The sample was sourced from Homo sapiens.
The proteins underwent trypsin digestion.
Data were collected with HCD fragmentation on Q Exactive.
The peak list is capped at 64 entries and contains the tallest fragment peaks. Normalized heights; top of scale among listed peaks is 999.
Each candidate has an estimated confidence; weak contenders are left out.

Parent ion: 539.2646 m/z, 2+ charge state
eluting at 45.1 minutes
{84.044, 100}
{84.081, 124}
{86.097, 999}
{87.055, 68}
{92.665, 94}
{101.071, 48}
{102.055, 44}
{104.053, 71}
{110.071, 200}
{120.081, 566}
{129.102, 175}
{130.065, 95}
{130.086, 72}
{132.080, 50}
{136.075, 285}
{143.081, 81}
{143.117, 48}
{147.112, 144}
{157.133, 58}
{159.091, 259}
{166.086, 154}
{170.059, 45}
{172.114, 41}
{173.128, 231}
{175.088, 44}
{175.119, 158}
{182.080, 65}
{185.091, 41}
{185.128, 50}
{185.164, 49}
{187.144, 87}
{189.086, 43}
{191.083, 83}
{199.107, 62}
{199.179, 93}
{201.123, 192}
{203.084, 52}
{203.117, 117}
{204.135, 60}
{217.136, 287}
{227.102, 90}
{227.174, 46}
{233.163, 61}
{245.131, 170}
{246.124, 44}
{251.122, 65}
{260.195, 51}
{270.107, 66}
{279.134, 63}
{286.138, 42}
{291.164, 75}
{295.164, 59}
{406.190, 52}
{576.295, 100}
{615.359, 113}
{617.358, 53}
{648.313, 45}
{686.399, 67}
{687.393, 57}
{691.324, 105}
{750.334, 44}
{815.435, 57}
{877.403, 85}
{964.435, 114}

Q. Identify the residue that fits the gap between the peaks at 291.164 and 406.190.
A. Gap 115.026: aspartate (D), residue mass 115.027.

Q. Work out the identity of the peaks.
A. y1+ +K at 147.112; y2+ +G at 204.135; y3+ +S at 291.164; y4+ +D at 406.190; y6+ +GL at 576.295; y7+ +D at 691.324; y8+ +W at 877.403; y9+ +S at 964.435; b2+ +IS at 201.123; y1-H2O+ at 129.102; y1-NH3+ at 130.086; a2+ at 173.128; int. DGL at 286.138; immonium K-NH3 at 84.081; immonium L/I at 86.097; immonium W at 159.091

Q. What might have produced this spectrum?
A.
  ISWDGLDSGK (0.99)

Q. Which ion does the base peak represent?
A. For m/z 86.097, the assignment is immonium L/I: the immonium ion of leucine or isoleucine.